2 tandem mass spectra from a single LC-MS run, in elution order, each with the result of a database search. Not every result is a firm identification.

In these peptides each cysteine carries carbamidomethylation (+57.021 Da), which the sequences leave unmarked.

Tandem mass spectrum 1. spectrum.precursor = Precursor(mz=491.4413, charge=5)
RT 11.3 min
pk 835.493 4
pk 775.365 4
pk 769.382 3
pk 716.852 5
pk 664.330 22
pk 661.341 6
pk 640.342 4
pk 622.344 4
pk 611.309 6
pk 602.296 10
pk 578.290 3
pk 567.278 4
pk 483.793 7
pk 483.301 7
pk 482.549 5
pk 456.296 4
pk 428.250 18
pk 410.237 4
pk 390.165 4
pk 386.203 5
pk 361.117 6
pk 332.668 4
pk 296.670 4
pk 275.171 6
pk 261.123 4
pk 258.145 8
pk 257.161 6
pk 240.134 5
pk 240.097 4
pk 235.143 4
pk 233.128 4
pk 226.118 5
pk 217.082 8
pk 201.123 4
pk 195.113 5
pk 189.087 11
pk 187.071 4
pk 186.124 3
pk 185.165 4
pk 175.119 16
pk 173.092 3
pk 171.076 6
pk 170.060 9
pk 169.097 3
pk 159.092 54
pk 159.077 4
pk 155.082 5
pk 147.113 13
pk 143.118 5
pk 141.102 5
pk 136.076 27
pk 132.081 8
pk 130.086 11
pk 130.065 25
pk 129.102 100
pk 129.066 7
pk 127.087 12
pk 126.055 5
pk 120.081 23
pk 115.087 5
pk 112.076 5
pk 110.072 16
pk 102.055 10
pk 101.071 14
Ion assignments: 147.113 = y1 | 275.171 = y2 | 567.278 = y4 | 664.330 = y5 | 332.668 = y5²⁺ | 661.341 = y11²⁺ | 602.296 = b5 | 129.102 = y1-H2O | 130.086 = y1-NH3 | 257.161 = y2-H2O | 258.145 = y2-NH3 | 386.203 = y3-H2O | 775.365 = y6-NH3 | 716.852 = y12-NH3²⁺ | 390.165 = int PYE | 101.071 = imm(Q) | 102.055 = imm(E) | 136.076 = imm(Y) | 159.092 = imm(W)
Likeliest peptide: (carb)-KLGEMWSEQSAKDKQPYEQK
Reliability: 90%

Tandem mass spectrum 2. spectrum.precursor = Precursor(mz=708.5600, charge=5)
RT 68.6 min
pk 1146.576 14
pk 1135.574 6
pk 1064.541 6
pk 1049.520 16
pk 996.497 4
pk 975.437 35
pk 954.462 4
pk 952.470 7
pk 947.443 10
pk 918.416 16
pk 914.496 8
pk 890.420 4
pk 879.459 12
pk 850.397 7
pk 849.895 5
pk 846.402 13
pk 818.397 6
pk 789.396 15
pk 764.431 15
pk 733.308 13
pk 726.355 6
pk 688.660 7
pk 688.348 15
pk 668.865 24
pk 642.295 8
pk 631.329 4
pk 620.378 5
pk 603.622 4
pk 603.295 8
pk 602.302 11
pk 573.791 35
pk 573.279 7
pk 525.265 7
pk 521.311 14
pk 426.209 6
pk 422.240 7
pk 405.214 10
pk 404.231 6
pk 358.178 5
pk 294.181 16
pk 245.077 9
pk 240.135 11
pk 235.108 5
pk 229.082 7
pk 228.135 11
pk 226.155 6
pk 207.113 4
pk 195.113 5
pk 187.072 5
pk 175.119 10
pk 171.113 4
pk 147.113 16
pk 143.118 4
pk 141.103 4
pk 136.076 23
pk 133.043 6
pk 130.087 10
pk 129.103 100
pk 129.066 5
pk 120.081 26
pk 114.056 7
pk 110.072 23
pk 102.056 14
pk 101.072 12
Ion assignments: 147.113 = y1 | 294.181 = y2 | 422.240 = y3 | 521.311 = y4 | 620.378 = y5 | 764.431 = y7 | 879.459 = y8 | 1064.541 = y10 | 1135.574 = y11 | 187.072 = b2 | 850.397 = b15²⁺ | 688.660 = b18³⁺ | 726.355 = b19³⁺ | 129.103 = y1-H2O | 130.087 = y1-NH3 | 404.231 = y3-H2O | 405.214 = y3-NH3 | 228.135 = int VAG | 101.072 = imm(Q) | 102.056 = imm(E) | 110.072 = imm(H) | 120.081 = imm(F)
Likeliest peptide: AN(deam)EKPTEEVKTENNNHINLKVAGQDGSVVQFK
Reliability: 70%
Alternatives: ANEKPTEEVKTENNN(deam)HINLKVAGQDGSVVQFK [5%]
The fragments leave the site open.

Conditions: This one is from Homo sapiens. Recorded for this sample: material: peripheral blood mononuclear cells; treatment: inflammatory stimulation; extract: nuclear proteins; method: Q Exactive LC-MS/MS. Digested with trypsin. These are HCD spectra.